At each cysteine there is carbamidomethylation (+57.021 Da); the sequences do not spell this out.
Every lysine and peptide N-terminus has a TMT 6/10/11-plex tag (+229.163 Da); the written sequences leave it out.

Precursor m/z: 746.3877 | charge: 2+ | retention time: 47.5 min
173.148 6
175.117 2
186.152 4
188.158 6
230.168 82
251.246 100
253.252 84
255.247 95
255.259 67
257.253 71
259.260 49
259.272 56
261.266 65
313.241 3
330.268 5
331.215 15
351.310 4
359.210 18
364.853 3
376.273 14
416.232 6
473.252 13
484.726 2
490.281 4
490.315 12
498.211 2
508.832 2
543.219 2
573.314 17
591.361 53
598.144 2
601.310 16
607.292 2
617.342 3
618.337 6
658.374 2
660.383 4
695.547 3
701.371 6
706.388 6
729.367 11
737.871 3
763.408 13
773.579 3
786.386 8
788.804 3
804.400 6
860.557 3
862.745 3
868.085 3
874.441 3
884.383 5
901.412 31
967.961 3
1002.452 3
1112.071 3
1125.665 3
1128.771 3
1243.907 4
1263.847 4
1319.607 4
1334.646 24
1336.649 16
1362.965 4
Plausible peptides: {"EGGQQGN[Deamidated]TNK": "very strong, 99%"}
Modifications: deamidation on N7
Share of listed intensity explained: 31%
Bond coverage: 9 of 9
Species: Mytilus galloprovincialis
Neutral mass: 1490.761 Da
Ions assigned:
173.148 6 unassigned
175.117 2 unassigned
186.152 4 unassigned
188.158 6 unassigned
230.168 82 intact tag
251.246 100 unassigned
253.252 84 unassigned
255.247 95 unassigned
255.259 67 unassigned
257.253 71 unassigned
259.260 49 unassigned
259.272 56 unassigned
261.266 65 unassigned
313.241 3 unassigned
330.268 5 unassigned
331.215 15 a1+
351.310 4 unassigned
359.210 18 b1+
364.853 3 unassigned
376.273 14 y1+
416.232 6 b2+
473.252 13 b3+
484.726 2 unassigned
490.281 4 unassigned
490.315 12 y2+
498.211 2 unassigned
508.832 2 unassigned
543.219 2 unassigned
573.314 17 a4+
591.361 53 y3+
598.144 2 unassigned
601.310 16 b4+
607.292 2 unassigned
617.342 3 unassigned
618.337 6 unassigned
658.374 2 unassigned
660.383 4 unassigned
695.547 3 unassigned
701.371 6 a5+
706.388 6 y4+
729.367 11 b5+
737.871 3 precursor-NH3++
763.408 13 y5+
773.579 3 unassigned
786.386 8 b6+
788.804 3 unassigned
804.400 6 unassigned
860.557 3 unassigned
862.745 3 unassigned
868.085 3 unassigned
874.441 3 y6-NH3+
884.383 5 b7-NH3+
901.412 31 b7+
967.961 3 unassigned
1002.452 3 b8+
1112.071 3 unassigned
1125.665 3 unassigned
1128.771 3 unassigned
1243.907 4 unassigned
1263.847 4 unassigned
1319.607 4 unassigned
1334.646 24 unassigned
1336.649 16 unassigned
1362.965 4 unassigned

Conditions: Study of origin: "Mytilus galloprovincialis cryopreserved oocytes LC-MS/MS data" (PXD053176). Sample organism: Mytilus galloprovincialis. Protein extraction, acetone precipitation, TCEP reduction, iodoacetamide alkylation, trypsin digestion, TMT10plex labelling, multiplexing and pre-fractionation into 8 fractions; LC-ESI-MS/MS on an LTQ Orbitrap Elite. Conditions of this sample: material: oocytes; multiplexed conditions: seawater control, DMSO 1.5 M, ethylene glycol 1.5 M, each cryoprotectant with flash freezing or monitored slow freezing; fraction: 1. The protease used was trypsin. Instrument for these spectra: LTQ Orbitrap Elite.